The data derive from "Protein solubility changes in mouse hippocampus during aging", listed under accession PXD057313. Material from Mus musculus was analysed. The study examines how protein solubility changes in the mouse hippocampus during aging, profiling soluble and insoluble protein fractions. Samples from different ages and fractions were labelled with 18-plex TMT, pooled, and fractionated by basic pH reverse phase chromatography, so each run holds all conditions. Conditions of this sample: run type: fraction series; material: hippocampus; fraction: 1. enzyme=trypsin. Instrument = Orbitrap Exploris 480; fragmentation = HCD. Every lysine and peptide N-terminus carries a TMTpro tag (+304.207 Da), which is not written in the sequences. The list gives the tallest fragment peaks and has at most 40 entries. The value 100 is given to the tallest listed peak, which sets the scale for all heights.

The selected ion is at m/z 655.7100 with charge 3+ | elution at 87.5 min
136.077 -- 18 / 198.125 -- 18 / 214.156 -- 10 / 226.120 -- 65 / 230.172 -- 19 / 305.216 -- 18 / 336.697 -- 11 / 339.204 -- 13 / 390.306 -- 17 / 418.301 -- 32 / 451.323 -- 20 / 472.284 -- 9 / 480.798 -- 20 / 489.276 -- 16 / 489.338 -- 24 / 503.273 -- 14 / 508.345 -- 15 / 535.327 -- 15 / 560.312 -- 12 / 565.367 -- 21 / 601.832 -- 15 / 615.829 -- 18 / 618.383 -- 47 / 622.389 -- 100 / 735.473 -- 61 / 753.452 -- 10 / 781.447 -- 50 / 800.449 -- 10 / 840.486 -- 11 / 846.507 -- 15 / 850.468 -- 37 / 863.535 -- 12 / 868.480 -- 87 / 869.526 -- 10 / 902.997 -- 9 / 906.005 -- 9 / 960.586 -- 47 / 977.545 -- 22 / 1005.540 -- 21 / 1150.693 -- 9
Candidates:
#1 IAEYSHPQLGGGK (confident, 99%)
Molecular formula: C76[13C]14H143N19[15N]4O25; Calculated mass: 1964.0977 Da; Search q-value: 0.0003; Source protein: Protocadherin 17 (Pcdh17, Q5HZI5); Residues: 742-754; Species: Mus musculus; Observed mass: 1964.108 Da; Order taken from the database: none
Labelled peaks: 451.323 (y(1)), 508.345 (y(2)), 565.367 (y(3)), 622.389 (y(4)), 735.473 (y(5)), 863.535 (y(6)), 960.586 (y(7)), 480.798 (y(7)²⁺), 418.301 (b(1)), 489.338 (b(2)), 618.383 (b(3)), 781.447 (b(4)), 868.480 (b(5)), 1005.540 (b(6)), 503.273 (b(6)²⁺), 615.829 (b(8)²⁺), 846.507 (y(6)-NH3), 472.284 (y(7)-NH3²⁺), 850.468 (b(5)-H2O), 390.306 (a(1)), 753.452 (a(4)), 840.486 (a(5)), 977.545 (a(6)), 198.125 (internal PQ-CO), 226.120 (internal PQ), 339.204 (internal PQL), 136.077 (immonium Y), 305.216 (tag ion)